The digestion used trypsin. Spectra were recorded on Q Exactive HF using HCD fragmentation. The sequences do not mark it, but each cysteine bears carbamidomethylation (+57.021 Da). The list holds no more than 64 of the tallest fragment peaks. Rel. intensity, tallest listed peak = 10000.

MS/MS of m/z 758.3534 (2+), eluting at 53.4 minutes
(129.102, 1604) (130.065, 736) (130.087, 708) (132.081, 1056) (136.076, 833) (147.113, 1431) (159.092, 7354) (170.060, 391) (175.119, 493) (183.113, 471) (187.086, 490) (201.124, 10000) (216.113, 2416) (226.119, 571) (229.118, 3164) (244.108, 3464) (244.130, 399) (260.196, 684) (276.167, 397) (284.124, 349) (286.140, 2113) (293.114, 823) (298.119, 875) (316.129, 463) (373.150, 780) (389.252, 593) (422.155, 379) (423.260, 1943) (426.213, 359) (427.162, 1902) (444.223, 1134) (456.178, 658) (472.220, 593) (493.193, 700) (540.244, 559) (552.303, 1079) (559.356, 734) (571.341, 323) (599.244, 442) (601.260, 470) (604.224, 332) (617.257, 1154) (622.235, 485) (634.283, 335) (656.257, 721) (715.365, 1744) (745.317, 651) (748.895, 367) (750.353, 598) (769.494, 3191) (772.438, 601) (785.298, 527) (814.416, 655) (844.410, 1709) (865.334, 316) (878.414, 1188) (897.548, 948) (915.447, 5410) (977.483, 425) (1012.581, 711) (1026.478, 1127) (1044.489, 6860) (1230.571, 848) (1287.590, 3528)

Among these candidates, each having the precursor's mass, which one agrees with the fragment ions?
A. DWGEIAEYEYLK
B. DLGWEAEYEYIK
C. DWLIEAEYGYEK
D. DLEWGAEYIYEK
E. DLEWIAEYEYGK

Final answer: B, DLGWEAEYEYIK.

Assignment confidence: 99%
Peak annotations: 129.10 y1-H2O, 130.09 y1-NH3, 136.08 imm Y, 147.11 y1, 159.09 imm W, 201.12 a2, 216.11 internal GW-CO, 229.12 b2, 244.11 internal GW, 260.20 y2, 286.14 b3, 293.11 internal EY, 298.12 internal WE-H2O, 316.13 internal WE, 373.15 internal GWE, 422.16 internal EYE, 423.26 y3, 444.22 a4, 456.18 internal YEY, 472.22 b4, 493.19 internal EAEY, 552.30 y4, 601.26 b5, 715.37 y5, 844.41 y6, 915.45 y7, 1026.48 y8-H2O, 1044.49 y8, 1230.57 y9, 1287.59 y10